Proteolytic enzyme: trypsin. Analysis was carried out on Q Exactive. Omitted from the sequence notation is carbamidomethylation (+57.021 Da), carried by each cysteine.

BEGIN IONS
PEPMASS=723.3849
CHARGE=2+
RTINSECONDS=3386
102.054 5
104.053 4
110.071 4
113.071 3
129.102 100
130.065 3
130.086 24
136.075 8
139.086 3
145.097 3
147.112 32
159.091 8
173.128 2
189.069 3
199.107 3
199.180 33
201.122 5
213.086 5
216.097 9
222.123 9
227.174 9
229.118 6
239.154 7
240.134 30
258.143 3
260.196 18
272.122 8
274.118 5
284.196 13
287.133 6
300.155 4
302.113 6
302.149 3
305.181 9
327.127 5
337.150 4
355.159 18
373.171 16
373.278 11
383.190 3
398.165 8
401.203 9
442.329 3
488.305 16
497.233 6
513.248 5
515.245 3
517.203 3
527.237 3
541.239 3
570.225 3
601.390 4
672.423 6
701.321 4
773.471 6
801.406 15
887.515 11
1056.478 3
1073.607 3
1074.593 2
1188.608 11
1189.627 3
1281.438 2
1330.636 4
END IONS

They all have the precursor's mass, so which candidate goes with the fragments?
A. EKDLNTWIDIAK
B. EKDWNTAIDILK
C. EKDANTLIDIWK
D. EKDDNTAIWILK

Answer: B

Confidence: near certain
Assignments: 147.112 -> y1 | 260.196 -> y2 | 373.278 -> y3 | 488.305 -> y4 | 601.390 -> y5 | 672.423 -> y6 | 773.471 -> y7 | 887.515 -> y8 | 1073.607 -> y9 | 1188.608 -> y10 | 258.143 -> b2 | 373.171 -> b3 | 129.102 -> y1-18 | 130.086 -> y1-17 | 240.134 -> b2-18 | 355.159 -> b3-18 | 541.239 -> b4-18 | 102.054 -> a1 | 287.133 -> internal NTA | 300.155 -> internal AID | 401.203 -> internal TAID | 517.203 -> internal DWNT | 159.091 -> imm W